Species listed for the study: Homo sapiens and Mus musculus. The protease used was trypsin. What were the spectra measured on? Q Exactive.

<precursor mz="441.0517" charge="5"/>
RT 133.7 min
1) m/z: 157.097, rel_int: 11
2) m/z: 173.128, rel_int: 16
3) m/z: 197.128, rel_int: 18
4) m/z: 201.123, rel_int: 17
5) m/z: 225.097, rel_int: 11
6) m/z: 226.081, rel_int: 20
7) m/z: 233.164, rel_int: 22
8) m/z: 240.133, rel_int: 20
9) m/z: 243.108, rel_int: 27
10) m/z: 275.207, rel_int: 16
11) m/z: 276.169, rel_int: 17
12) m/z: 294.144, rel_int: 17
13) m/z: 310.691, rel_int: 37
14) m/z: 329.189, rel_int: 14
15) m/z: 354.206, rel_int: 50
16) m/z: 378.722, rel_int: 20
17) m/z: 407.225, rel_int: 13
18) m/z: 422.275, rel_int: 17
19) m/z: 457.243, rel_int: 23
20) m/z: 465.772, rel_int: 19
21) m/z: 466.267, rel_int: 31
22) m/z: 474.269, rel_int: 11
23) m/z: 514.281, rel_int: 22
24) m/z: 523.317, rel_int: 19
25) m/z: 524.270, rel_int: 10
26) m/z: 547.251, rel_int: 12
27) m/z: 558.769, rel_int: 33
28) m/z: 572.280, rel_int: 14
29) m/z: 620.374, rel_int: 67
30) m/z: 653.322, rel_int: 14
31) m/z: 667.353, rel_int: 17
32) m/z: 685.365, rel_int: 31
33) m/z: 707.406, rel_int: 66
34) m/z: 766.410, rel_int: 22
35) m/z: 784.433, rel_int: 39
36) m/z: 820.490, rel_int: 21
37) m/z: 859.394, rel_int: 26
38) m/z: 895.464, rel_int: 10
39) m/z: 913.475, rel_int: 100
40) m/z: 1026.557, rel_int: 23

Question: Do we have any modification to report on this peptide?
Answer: Modifications to report: none.

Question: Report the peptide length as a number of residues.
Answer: 19 residues in total.

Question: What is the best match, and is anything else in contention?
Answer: {"FLSHSLVELLNQISPTFKK": "99%"}

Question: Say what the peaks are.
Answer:
913.475,b8
620.374,y5
707.406,y6
354.206,y6^2+
784.433,b7
310.691,y5^2+
466.267,y8-17^2+
685.365,b6
243.108,int(NQ)
1026.557,b9
457.243,b8^2+
233.164,a2
820.490,y7
523.317,y4
465.772,y8-18^2+
201.123,int(LS)
422.275,y3
667.353,b6-18
276.169,int(FK)
275.207,y2
173.128,int(LS-28)
572.280,b5
474.269,int(PTFK)
225.097,int(SH)
895.464,b8-18

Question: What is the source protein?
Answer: Clustered mitochondria protein homolog (CLUH, O75153, Homo sapiens), residues 277 to 295 (other genes whose proteins hold it: 1).

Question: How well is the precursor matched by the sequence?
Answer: The calculated m/z is 441.0524, so the error is -1.6 ppm.

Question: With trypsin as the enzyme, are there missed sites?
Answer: Cleavage was missed after K18, for a total of 1.